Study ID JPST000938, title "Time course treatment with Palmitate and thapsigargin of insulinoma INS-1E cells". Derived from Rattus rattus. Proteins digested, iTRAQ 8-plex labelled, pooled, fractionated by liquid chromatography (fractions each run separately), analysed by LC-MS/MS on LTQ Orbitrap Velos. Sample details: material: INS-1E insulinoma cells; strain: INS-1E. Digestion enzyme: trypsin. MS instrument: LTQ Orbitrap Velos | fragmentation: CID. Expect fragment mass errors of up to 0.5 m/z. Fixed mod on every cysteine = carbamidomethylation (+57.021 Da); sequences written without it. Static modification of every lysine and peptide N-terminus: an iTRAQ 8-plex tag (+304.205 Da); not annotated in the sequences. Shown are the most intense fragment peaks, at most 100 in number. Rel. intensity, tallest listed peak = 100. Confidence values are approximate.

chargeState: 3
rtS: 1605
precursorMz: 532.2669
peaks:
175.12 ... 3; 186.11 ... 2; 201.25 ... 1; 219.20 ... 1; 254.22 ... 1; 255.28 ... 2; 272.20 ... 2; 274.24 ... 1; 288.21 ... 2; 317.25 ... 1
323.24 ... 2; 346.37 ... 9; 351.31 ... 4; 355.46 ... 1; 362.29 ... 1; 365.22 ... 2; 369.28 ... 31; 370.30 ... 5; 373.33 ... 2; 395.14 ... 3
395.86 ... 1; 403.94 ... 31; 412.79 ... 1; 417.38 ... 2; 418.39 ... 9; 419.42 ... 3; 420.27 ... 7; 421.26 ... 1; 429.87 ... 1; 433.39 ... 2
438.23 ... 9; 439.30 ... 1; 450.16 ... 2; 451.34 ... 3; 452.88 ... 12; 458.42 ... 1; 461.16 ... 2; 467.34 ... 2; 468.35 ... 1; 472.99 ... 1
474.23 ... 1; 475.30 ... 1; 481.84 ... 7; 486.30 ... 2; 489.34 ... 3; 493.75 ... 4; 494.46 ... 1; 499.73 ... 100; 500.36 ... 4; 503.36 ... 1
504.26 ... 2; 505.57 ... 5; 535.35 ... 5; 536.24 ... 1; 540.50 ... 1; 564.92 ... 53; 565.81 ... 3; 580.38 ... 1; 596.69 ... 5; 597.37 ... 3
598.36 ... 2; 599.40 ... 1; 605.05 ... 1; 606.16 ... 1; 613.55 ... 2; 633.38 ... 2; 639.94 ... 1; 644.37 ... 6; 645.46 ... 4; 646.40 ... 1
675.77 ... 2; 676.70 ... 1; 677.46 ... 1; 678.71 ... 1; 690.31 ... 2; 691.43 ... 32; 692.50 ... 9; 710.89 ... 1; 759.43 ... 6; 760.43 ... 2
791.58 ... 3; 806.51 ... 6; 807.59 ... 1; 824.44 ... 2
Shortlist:
  LASDDRPS(ph)PPR	firm, 99%
Elemental formula: C57[13C]7H108N20[15N]O24P
Precursor error: -1.9 ppm
Peaks accounted for: 175.12 (y1), 272.20 (y2), 369.28 (y3), 633.38 (y5), 452.88 (y7^2), 418.39 (b1), 489.34 (b2), 691.43 (b4), 403.94 (b5^2), 481.84 (b6^2), 351.31 (y3-18), 438.23 (y4-98), 535.35 (y5-98), 564.92 (b8-98^2), 613.55 (b9-98^2), 346.37 (y6-98^2 or b4^2), 499.73 (prec-98^3), 370.30 (y3+i), 419.42 (b1+i), 439.30 (y4-98+i), 692.50 (b4+i)